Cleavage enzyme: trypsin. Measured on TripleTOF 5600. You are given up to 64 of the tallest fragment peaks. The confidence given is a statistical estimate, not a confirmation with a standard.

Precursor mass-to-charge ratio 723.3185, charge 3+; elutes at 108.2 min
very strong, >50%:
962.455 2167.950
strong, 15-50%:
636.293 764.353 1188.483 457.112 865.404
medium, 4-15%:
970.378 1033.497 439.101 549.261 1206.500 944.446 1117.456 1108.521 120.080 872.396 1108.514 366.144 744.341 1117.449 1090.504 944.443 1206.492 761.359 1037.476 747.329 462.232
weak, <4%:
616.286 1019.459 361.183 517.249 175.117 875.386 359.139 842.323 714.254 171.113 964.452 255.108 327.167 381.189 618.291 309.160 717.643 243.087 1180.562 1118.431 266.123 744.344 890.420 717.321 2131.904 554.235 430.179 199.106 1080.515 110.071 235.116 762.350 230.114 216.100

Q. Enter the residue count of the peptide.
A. Length: 19 residues.

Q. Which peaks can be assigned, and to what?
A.
| m/z | ion |
|---|---|
| 110.071 | immonium H |
| 120.080 | immonium F |
| 171.113 | PT-CO internal |
| 175.117 | y1 |
| 199.106 | PT internal |
| 216.100 | QS internal |
| 230.114 | TQ internal |
| 266.123 | HQ internal |
| 327.167 | PTQ internal |
| 361.183 | y3 |
| 462.232 | y4 |
| 517.249 | y10²⁺ |
| 549.261 | y5 |
| 618.291 | y6-H2O |
| 636.293 | y6 |
| 714.254 | b6-H2O |
| 717.321 | parent-H2O³⁺ |
| 717.643 | parent-NH3³⁺ |
| 747.329 | y7-NH3 |
| 761.359 | b14-H3PO4²⁺ |
| 762.350 | b7-H3PO4 |
| 764.353 | y7 |
| 842.323 | b7-H2O |
| 865.404 | y8 |
| 890.420 | b8-H3PO4 |
| 944.443 | y9-H2O |
| 962.455 | y9 |
| 970.378 | b8-H2O |
| 1033.497 | y10 |
| 1037.476 | b9-H3PO4 |
| 1108.514 | b10-H3PO4 |
| 1117.449 | b9-H2O |
| 1118.431 | b9-NH3 |
| 1180.562 | y11 |
| 1188.483 | b10-H2O |
| 1206.492 | b10 |
| 2167.950 | parent |

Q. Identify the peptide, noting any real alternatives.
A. EGS[+79.9663]QLHQQFAPTQSSTADR
Match confidence: high
Competing matches: nothing close

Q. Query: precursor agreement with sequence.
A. Theory gives m/z 723.3183; the error is then +0.2 ppm.

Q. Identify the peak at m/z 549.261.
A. The signal at m/z 549.261 is annotated y5: the last 5 residues (STADR), charge 1+.